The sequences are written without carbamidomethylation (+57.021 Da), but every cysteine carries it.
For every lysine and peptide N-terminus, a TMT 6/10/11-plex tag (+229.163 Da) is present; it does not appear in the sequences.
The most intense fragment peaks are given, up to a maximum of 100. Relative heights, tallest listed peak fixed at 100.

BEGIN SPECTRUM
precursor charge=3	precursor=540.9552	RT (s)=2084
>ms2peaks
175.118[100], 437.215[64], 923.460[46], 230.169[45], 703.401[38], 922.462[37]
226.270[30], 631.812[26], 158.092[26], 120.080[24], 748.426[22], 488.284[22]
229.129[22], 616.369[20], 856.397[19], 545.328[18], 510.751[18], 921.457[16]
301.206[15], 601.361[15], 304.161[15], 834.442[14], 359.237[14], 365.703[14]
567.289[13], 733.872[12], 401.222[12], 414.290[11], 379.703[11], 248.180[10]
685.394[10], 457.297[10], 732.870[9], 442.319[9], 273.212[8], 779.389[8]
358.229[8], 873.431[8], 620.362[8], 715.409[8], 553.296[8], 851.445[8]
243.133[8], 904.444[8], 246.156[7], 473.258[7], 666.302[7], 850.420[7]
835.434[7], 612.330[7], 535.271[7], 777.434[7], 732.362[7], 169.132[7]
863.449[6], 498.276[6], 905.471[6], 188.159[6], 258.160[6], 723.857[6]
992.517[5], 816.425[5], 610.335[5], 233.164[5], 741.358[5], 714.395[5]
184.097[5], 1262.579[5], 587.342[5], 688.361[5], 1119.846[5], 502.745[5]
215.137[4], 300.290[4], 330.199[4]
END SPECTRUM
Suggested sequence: ERNEDFIEIAR [99%]
Modified residues: only the fixed ones
Error: -2.0 ppm
Backbone bonds with an ion: 9 of 10
Stretches of unproven order: E1-R2
Assignments: 120.080 [imm(F)]; 158.092 [y1-NH3]; 175.118 [y1]; 215.137 [int IE-CO]; 229.129 [y2-NH3]; 230.169 [whole tag]; 243.133 [int IE]; 246.156 [y2]; 258.160 [b2²⁺]; 359.237 [y3]; 379.703 [b4²⁺]; 437.215 [b5²⁺]; 488.284 [y4]; 510.751 [b6²⁺]; 535.271 [precursor-NH3³⁺]; 567.289 [b7²⁺]; 601.361 [y5]; 612.330 [b3-NH3]; 631.812 [b8²⁺]; 688.361 [b9²⁺]; 741.358 [b4-NH3]; 748.426 [y6]; 856.397 [b5-NH3]; 863.449 [y7]; 873.431 [b5]; 992.517 [y8]

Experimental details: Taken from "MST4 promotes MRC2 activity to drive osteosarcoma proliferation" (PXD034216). The sample derives from Homo sapiens. Recorded for this sample: strain: SaOS-2; material: osteosarcoma cells; tmt mix: MST4 overexpression and empty vector control, three replicates each. Cleavage enzyme: trypsin. Which instrument and fragmentation? Orbitrap Fusion and HCD.